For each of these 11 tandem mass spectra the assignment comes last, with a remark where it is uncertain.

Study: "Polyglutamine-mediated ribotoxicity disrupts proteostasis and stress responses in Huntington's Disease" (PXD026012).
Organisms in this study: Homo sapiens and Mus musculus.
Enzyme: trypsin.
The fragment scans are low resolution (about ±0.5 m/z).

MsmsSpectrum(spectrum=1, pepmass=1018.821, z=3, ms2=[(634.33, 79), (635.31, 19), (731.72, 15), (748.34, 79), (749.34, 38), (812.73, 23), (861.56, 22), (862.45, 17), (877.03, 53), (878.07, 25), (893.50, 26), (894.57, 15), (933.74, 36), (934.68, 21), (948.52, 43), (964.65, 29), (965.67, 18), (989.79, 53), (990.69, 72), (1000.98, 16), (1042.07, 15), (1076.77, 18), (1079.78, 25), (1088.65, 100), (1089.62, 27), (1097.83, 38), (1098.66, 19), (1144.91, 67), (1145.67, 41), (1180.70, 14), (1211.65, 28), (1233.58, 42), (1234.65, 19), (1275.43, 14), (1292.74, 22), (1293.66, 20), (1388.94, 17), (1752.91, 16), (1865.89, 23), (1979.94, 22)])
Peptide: unassigned

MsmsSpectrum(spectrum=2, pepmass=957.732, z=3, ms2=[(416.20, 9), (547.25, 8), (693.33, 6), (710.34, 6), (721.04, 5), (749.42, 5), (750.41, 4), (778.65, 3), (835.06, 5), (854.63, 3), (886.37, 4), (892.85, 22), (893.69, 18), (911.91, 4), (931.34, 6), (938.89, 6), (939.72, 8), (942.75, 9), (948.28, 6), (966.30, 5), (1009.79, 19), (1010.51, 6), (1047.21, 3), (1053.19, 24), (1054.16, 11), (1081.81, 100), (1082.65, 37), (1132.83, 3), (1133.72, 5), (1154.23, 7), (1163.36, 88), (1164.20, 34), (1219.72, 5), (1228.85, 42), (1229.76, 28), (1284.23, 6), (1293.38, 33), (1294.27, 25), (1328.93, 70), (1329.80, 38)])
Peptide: (cam)-SAAEMYGSSFDLDYDFQRDYYDR (prob. 70%)
Annotation:
* 721.04 = y_10²⁺
* 778.65 = y_11²⁺ +D
* 835.06 = y_12²⁺ +L
* 892.85 = y_13²⁺ +D
* 966.30 = y_14²⁺ +F
* 1009.79 = y_15²⁺ +S
* 1053.19 = y_16²⁺ +S
* 1081.81 = y_17²⁺ +G
* 1163.36 = y_18²⁺ +Y
* 1228.85 = y_19²⁺ +M
* 1293.38 = y_20²⁺ +E
* 1328.93 = y_21²⁺ +A
* 886.37 = y_21³⁺
* 416.20 = b_4
* 547.25 = b_5 +M
* 710.34 = b_6 +Y
* 749.42 = b_7-H2O

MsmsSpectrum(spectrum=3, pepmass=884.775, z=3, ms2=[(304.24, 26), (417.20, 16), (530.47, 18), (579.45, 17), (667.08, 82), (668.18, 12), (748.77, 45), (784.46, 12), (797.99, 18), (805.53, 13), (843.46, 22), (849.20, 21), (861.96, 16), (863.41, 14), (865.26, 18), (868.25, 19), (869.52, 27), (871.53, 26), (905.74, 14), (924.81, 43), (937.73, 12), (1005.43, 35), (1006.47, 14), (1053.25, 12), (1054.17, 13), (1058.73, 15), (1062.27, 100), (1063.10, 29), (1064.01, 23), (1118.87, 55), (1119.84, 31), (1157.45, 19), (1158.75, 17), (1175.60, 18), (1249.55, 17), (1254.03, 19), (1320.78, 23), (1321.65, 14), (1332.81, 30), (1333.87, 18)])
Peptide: (carb)-IFLIDC(cam)PGVVYPSEDSETDIVLK (prob. 40%)
Annotation:
* 1332.81 = y_12
* 667.08 = y_12²⁺
* 748.77 = y_13²⁺ +Y
* 797.99 = y_14²⁺ +V
* 924.81 = y_17²⁺ +PGV
* 1062.27 = y_19²⁺ +DC(cam)
* 1118.87 = y_20²⁺ +I
* 304.24 = b_2 +(carb)-IF
* 417.20 = b_3 +L
* 530.47 = b_4 +I
* 805.53 = b_6 +DC(cam)
* 1058.73 = b_9 +PGV
* 579.45 = b_10²⁺ +V
* 1320.78 = b_11 +Y
* 1254.03 = b_22²⁺
* 1053.25 = y_19-H2O²⁺
* 1321.65 = b_11 iso1
* 1333.87 = y_12 iso1

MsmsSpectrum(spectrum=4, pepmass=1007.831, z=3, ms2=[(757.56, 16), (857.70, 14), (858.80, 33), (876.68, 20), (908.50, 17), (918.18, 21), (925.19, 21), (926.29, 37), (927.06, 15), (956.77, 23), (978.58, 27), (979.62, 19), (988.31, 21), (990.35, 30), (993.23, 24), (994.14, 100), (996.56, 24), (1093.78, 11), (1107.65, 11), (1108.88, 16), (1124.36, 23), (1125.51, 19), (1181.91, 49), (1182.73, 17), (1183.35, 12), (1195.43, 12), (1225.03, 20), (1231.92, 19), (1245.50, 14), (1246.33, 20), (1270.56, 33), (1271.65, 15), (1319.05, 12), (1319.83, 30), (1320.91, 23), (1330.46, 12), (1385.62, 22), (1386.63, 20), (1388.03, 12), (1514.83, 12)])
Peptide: (carb)-LDIFKDFQEETVKDYEAGQLYGLEK (prob. 35%)
Annotation:
* 978.58 = y_9
* 1107.65 = y_10 +E
* 1270.56 = y_11 +Y
* 1385.62 = y_12 +D
* 757.56 = y_13²⁺ +K
* 857.70 = y_15²⁺ +TV
* 1124.36 = y_19²⁺
* 1181.91 = y_20²⁺ +D
* 1245.50 = y_21²⁺ +K
* 1319.05 = y_22²⁺ +F
* 876.68 = b_14²⁺
* 979.62 = y_9 iso1
* 1271.65 = y_11 iso1
* 1386.63 = y_12 iso1

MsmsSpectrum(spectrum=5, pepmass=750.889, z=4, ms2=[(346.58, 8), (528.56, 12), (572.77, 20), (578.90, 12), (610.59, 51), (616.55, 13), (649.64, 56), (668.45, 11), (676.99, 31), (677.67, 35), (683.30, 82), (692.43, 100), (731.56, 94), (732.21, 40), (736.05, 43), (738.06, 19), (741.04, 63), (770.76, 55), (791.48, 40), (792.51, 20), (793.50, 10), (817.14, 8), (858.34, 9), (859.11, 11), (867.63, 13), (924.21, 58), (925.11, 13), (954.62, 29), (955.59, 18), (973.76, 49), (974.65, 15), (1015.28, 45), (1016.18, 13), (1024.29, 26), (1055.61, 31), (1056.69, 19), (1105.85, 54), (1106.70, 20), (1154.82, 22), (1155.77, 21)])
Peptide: none found

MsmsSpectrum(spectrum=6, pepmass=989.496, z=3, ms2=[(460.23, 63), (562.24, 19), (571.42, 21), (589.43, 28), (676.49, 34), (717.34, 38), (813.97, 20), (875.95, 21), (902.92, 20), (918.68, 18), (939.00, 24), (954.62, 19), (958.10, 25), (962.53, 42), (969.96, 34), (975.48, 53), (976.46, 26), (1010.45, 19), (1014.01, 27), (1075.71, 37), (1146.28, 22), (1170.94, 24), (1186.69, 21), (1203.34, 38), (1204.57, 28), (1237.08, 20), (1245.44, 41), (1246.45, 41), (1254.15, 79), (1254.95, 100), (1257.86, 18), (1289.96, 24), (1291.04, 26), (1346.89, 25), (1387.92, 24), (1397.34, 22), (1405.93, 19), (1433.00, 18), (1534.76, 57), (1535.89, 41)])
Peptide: C(cam)SVLPLSQNQEFMPFVK(carb)ELSEALTR (prob. 30%)
Annotation:
* 589.43 = y_5
* 676.49 = y_6 +S
* 918.68 = y_8 +EL
* 717.34 = y_12²⁺
* 460.23 = b_4
* 1534.76 = b_13
* 1146.28 = b_19²⁺
* 1289.96 = b_22²⁺ +SEA
* 1387.92 = b_24-H2O²⁺
* 571.42 = y_5-H2O or y_14³⁺
* 1254.15 = y_21²⁺ or b_21²⁺
* 1535.89 = b_13 iso1

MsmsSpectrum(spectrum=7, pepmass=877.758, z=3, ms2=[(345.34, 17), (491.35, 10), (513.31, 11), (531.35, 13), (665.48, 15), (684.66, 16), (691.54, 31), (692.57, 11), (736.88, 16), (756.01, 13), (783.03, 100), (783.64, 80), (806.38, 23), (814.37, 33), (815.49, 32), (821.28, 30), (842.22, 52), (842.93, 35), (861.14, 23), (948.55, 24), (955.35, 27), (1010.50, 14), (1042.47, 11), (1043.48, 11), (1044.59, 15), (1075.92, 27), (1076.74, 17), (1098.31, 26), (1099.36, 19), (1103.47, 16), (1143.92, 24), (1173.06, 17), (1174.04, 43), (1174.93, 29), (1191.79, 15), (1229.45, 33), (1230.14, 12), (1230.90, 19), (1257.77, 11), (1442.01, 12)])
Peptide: (carb)-ERESLNASIVDAINQAADC(cam)WGIR (prob. 80%)
Annotation:
* 345.34 = y_3 +GIR
* 531.35 = y_4 +W
* 691.54 = y_5 +C(cam)
* 806.38 = y_6 +D
* 948.55 = y_8 +AA
* 1230.14 = y_22²⁺
* 1043.48 = b_9
* 1257.77 = b_11 +VD
* 1442.01 = b_13 +AI
* 842.22 = b_15²⁺ +NQ
* 1229.45 = b_22²⁺
* 513.31 = y_4-H2O or b_9-H2O²⁺
* 1042.47 = b_19-H2O²⁺ or b_19-NH3²⁺
* 692.57 = y_5 iso1

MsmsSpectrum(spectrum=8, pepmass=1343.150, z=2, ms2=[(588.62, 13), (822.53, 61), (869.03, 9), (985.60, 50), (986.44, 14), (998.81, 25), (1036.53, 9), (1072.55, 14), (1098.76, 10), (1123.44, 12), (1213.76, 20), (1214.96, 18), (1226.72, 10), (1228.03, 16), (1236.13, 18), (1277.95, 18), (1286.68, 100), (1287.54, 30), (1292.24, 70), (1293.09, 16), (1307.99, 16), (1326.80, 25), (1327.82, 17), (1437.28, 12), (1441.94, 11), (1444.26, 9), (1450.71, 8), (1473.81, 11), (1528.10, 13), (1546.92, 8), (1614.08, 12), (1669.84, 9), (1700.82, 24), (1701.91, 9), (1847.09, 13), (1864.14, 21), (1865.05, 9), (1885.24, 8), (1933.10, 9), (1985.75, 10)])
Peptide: (carb)-ATGATQQDANASSLLDIYSFWLNR (prob. 30%)
Annotation:
* 588.62 = y_4
* 822.53 = y_6 +SF
* 985.60 = y_7 +Y
* 1098.76 = y_8 +I
* 1213.76 = y_9 +D
* 1326.80 = y_10 +L
* 1614.08 = y_13 +SSL
* 1072.55 = b_11
* 1700.82 = b_17
* 1864.14 = b_18 +Y
* 1226.72 = y_22-H2O²⁺
* 1847.09 = b_18-NH3
* 1933.10 = b_19-H2O
* 986.44 = y_7 iso1
* 1214.96 = y_9 iso1
* 1327.82 = y_10 iso1
* 1701.91 = b_17 iso1
* 1865.05 = b_18 iso1

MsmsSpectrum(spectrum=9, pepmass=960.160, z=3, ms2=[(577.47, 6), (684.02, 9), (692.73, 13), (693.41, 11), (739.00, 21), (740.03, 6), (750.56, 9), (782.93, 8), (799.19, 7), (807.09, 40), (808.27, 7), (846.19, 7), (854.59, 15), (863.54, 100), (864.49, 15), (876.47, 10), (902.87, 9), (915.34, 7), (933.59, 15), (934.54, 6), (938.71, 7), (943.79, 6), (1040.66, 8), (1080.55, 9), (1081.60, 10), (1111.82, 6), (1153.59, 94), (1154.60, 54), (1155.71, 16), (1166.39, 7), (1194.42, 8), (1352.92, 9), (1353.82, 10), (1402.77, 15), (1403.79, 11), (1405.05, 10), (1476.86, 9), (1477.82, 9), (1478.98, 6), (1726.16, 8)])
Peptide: (cam)-VIFHPEFLSSTSPLLPVDYEEFVR (prob. 25%); alternatively VIFH(cam)PEFLSSTSPLLPVDYEEFVR (prob. 10%)
The peaks do not settle the modification site.
Annotation for the first candidate:
* 1153.59 = y_9
* 577.47 = y_9²⁺
* 1476.86 = y_12 +PLL
* 739.00 = y_12²⁺
* 876.47 = y_15²⁺ +STS
* 1040.66 = b_8
* 1402.77 = b_12
* 750.56 = b_13²⁺ +P
* 807.09 = b_14²⁺ +L
* 1726.16 = b_15 +L
* 863.54 = b_15²⁺
* 854.59 = b_15-H2O²⁺
* 1352.92 = b_23²⁺ or y_23-H2O²⁺
* 1154.60 = y_9 iso1
* 1403.79 = b_12 iso1
* 1477.82 = y_12 iso1

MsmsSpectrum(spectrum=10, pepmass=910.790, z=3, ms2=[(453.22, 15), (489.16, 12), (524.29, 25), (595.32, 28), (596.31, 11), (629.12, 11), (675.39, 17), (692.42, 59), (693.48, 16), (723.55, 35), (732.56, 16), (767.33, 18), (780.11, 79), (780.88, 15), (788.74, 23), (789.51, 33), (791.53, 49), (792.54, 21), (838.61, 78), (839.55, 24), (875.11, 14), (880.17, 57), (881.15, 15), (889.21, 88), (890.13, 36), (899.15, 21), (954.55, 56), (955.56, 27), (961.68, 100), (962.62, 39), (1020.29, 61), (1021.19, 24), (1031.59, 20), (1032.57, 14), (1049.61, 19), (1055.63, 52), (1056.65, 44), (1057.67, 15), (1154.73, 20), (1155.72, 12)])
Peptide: NEDEDSPNK(cam)LYTLVTYVPVTTFK (prob. 20%); alternatively (cam)-NEDEDSPNKLYTLVTYVPVTTFK (prob. 10%)
The peaks do not settle the modification site.
Annotation for the first candidate:
* 595.32 = y_5
* 692.42 = y_6 +P
* 791.53 = y_7 +V
* 954.55 = y_8 +Y
* 1055.63 = y_9 +T
* 1154.73 = y_10 +V
* 732.56 = b_12²⁺
* 788.74 = b_13²⁺ +L
* 838.61 = b_14²⁺ +V
* 889.21 = b_15²⁺ +T
* 1020.29 = b_17²⁺ +YV
* 723.55 = b_12-H2O²⁺
* 880.17 = b_15-H2O²⁺
* 961.68 = b_16-H2O²⁺
* 596.31 = y_5 iso1
* 693.48 = y_6 iso1
* 792.54 = y_7 iso1
* 955.56 = y_8 iso1
* 1155.72 = y_10 iso1

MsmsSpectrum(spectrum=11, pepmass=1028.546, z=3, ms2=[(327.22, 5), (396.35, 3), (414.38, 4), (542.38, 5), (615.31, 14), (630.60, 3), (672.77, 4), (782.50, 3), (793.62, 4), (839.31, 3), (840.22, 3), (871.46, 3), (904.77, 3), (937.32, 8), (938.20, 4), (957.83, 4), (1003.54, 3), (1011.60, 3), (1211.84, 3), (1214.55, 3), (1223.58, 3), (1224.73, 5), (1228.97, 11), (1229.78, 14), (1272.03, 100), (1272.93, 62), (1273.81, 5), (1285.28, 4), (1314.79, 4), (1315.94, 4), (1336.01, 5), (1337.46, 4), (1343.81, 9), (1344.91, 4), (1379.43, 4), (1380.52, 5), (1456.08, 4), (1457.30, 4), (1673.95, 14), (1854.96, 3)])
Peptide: (carb)-GLLSQPGPSSLMPVLGYDPPQLYLTQLR (prob. 40%)
Annotation:
* 630.60 = y_5
* 1228.97 = y_10
* 615.31 = y_10²⁺
* 1343.81 = y_11 +D
* 672.77 = y_11²⁺
* 782.50 = y_13²⁺ +GY
* 839.31 = y_14²⁺ +L
* 937.32 = y_16²⁺ +PV
* 1223.58 = y_22²⁺
* 1272.03 = y_23²⁺ +P
* 1336.01 = y_24²⁺ +Q
* 1379.43 = y_25²⁺ +S
* 327.22 = b_3 +(carb)-GLL
* 414.38 = b_4 +S
* 542.38 = b_5 +Q
* 396.35 = b_4-H2O
* 1344.91 = y_11 iso1